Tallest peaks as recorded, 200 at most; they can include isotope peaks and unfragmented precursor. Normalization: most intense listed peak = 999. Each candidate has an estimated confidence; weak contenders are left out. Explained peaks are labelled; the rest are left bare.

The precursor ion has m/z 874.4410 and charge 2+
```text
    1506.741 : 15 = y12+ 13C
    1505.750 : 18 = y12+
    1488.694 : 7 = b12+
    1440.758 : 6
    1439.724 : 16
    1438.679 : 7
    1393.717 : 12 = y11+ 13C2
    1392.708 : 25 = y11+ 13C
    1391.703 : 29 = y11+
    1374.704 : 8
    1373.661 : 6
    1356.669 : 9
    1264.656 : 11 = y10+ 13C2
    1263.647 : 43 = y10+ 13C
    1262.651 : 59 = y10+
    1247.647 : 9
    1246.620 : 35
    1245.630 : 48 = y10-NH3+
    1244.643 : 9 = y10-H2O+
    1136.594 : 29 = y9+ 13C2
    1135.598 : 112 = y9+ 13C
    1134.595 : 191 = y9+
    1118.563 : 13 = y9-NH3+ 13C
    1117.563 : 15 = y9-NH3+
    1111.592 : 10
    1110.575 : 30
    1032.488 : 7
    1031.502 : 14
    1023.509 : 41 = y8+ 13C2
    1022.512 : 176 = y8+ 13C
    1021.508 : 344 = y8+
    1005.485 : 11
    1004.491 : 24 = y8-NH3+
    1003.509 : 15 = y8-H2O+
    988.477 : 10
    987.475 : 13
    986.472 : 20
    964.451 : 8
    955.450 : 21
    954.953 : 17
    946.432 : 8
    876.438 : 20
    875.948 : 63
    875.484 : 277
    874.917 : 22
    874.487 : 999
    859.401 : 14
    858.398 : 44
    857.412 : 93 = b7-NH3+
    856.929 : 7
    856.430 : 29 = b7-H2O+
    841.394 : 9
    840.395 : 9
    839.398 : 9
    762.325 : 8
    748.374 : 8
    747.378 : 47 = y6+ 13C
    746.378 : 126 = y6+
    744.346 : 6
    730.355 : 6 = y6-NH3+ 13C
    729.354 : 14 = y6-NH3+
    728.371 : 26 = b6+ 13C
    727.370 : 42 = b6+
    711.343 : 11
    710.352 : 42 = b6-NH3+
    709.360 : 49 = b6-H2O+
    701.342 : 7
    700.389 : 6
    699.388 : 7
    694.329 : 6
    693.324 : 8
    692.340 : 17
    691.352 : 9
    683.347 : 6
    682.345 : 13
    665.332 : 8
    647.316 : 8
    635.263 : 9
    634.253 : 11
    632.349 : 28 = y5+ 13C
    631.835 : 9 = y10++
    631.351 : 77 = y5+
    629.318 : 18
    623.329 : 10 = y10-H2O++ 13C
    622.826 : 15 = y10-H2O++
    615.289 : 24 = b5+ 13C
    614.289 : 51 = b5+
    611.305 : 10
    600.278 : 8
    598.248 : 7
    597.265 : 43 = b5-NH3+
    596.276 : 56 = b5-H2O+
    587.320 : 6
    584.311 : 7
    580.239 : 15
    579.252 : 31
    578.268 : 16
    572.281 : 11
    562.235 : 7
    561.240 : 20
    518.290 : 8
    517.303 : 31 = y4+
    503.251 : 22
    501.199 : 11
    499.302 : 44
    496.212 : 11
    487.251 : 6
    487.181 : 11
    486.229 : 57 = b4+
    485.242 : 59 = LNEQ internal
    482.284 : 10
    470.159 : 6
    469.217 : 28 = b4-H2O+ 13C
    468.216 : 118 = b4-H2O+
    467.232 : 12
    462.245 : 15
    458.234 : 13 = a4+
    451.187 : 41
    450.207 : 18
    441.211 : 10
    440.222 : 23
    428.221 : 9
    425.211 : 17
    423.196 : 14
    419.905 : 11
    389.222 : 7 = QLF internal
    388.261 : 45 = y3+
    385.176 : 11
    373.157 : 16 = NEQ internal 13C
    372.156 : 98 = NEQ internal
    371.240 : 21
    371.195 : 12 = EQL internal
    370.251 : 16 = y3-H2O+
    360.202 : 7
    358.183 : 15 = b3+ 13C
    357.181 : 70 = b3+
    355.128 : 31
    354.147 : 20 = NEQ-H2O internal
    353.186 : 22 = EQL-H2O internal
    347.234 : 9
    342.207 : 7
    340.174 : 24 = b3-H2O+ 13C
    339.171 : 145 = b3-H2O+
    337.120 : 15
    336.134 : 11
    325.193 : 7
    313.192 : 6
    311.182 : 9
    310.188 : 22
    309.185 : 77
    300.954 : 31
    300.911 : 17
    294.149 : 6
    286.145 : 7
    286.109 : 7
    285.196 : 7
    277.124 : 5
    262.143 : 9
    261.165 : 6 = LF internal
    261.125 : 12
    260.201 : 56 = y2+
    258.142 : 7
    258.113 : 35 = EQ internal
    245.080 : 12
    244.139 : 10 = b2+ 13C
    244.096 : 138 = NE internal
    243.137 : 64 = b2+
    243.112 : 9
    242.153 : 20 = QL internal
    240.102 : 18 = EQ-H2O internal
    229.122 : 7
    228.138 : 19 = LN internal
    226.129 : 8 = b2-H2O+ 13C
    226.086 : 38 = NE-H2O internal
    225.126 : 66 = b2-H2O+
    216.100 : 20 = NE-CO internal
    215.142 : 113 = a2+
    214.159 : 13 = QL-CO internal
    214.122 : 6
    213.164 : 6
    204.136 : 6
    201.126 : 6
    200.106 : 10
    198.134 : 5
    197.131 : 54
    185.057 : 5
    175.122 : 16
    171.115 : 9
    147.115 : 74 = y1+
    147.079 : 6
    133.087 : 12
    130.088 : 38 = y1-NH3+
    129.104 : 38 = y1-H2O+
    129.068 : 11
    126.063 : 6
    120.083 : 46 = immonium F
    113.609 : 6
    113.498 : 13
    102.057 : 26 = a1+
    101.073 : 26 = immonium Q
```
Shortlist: {"ELNEQLFQDNEQLK": "99%"}
Modified residues: none; Formula: C75H118N20O28; Error: +14.3 ppm; Backbone bonds with an ion: 11 of 13; Precursor neutral mass: 1746.867 Da

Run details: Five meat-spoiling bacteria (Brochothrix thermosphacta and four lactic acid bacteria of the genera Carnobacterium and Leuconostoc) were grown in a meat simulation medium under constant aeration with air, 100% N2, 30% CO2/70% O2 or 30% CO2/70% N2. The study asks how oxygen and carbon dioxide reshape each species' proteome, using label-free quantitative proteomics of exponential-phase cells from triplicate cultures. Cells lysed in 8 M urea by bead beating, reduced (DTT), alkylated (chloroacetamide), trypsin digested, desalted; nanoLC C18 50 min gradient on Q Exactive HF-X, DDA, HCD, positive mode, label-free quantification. The sample: material: bacterial cells; medium: meat simulation medium; time: exponential growth phase. The proteins had been digested by trypsin. Instrument used: Q Exactive HF-X. Fragmentation used: HCD.